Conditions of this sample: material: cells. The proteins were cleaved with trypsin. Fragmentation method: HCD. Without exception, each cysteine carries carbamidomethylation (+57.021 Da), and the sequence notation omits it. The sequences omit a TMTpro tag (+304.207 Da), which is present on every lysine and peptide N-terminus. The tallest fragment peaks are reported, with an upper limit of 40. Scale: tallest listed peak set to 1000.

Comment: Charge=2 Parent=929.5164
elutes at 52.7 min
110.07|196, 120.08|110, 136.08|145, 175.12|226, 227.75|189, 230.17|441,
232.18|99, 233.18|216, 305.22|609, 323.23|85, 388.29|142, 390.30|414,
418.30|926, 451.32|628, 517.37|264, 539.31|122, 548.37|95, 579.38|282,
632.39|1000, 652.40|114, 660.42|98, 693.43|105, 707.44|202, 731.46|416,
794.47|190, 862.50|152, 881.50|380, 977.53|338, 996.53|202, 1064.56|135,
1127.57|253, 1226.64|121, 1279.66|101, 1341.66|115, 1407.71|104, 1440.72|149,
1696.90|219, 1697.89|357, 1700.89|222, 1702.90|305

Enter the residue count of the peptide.
A total of 11 residues.

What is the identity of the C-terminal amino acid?
Lysine [K].

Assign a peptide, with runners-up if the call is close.
- IVDVMDSSQQK	firm, 99%

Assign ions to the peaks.
* 451.32 = y1 +K
* 579.38 = y2 +Q
* 707.44 = y3 +Q
* 794.47 = y4 +S
* 881.50 = y5 +S
* 996.53 = y6 +D
* 1127.57 = y7 +M
* 1226.64 = y8 +V
* 1341.66 = y9 +D
* 1440.72 = y10 +V
* 418.30 = b1 +I
* 517.37 = b2 +V
* 632.39 = b3 +D
* 731.46 = b4 +V
* 862.50 = b5 +M
* 977.53 = b6 +D
* 1064.56 = b7 +S
* 1279.66 = b9 +SQ
* 1407.71 = b10 +Q
* 390.30 = a1
* 305.22 = tag ion

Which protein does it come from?
WD repeat and HMG-box DNA-binding protein 1 (WDHD1, O75717), residues 120 to 130.

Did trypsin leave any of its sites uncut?
It has none.